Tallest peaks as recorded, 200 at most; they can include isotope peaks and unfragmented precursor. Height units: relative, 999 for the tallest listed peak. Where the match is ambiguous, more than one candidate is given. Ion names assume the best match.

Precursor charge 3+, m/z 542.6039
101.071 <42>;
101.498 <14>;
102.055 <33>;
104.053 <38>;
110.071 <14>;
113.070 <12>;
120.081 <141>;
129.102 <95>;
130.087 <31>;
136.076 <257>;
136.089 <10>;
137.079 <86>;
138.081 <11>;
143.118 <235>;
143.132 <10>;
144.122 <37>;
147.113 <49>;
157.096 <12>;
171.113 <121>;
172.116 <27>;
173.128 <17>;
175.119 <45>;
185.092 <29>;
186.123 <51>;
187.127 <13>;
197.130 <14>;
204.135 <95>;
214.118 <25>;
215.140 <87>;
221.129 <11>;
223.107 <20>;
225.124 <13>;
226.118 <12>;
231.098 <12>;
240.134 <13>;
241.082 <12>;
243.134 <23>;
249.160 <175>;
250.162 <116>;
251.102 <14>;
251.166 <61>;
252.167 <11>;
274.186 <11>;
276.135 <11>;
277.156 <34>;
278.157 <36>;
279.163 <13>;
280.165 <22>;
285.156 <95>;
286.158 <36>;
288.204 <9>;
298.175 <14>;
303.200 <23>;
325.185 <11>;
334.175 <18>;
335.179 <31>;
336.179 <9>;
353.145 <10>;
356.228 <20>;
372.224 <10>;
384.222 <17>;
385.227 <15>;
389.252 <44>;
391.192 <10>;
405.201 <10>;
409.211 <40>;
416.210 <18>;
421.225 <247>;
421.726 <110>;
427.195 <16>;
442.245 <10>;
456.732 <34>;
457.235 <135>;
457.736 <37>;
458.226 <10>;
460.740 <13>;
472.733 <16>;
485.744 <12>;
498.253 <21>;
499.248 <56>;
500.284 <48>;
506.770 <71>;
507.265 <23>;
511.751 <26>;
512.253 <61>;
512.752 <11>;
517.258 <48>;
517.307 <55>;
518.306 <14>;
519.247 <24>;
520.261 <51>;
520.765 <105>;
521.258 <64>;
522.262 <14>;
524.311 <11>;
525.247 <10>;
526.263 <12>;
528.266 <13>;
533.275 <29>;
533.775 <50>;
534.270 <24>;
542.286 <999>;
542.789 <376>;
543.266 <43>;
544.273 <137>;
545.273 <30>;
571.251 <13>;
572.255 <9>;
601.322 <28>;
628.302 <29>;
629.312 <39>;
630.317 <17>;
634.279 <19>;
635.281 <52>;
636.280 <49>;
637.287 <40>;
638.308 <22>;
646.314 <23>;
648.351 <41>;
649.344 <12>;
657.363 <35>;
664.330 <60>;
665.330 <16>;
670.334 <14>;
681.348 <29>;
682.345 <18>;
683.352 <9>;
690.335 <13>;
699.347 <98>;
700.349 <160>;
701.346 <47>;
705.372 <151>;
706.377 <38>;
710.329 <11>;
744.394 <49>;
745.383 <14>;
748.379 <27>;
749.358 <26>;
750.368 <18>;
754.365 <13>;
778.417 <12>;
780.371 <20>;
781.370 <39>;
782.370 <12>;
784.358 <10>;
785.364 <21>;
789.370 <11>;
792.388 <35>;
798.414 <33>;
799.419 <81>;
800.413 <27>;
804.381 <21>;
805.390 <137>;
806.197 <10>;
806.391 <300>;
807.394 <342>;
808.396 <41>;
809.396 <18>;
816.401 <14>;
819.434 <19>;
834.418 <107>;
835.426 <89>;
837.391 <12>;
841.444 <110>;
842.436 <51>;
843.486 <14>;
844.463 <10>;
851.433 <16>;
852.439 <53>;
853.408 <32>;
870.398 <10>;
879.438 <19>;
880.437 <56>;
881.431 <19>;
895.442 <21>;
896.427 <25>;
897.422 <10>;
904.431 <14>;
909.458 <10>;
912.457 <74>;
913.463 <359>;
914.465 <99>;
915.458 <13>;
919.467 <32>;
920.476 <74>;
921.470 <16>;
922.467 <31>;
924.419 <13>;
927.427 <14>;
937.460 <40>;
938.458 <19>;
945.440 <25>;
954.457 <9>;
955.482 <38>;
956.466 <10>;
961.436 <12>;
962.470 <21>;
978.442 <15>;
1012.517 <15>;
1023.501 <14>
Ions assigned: 705.372: y6; 120.081: F immonium; 834.418: y7; 835.426: y7 13C; 664.330: b6; 499.248: b5-H2O; 517.307: y4; 186.123: y3-H2O^2; 500.284: y4-NH3; 517.258: b5; 175.119: y1; 389.252: y3; 101.071: Q immonium; 648.351: y5; 104.053: M immonium; 706.377: y6 13C; 792.388: b7; 102.055: E immonium; 749.358: y13^2; 945.440: y8-NH3; 646.314: b6-H2O; 962.470: y8; 416.210: b4; 665.330: b6 13C; 472.733: y8-H2O^2; 978.442: b9; 816.401: y7-H2O; 518.306: y4 13C; 240.134: b2-H2O; 961.436: b9-NH3; 372.224: y3-NH3; 288.204: y2
Candidate peptides:
1. KESATFQEGMQTLR [confident]
Modified residues: none | Monoisotopic mass: 1624.7879 Da | Cleavages seen: 11 of 13 | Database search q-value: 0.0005 | Source protein: Oligopeptidase A (Celly_2107, F0REF3) | Location: 530-543 | Order taken from the database: E2-A4

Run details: The study covers Cellulophaga lytica and Pseudosulfitobacter pseudonitzschiae. Recorded for this sample: material: cells from agar colonies; medium: RMAR agar (1.2% agar). The digestion used trypsin. The instrument was Orbitrap Exploris 480, and the fragmentation method was HCD.